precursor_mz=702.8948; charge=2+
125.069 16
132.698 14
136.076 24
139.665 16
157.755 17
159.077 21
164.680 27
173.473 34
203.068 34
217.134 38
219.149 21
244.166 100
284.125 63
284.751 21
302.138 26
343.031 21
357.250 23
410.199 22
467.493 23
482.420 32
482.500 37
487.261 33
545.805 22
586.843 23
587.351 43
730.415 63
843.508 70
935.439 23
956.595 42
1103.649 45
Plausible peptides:
- SGVGNIFIKNLDK - low, 60%
Observed mass: 1403.775 Da
Assignments: no ion series assigned

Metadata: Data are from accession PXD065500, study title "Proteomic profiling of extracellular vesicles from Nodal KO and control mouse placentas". The material is from Mus musculus. The sample: material: placental extracellular vesicles; time: embryonic day 10.5; extract: size exclusion chromatography EVs, gel band. Digestion was done with trypsin. Instrument | Orbitrap Fusion.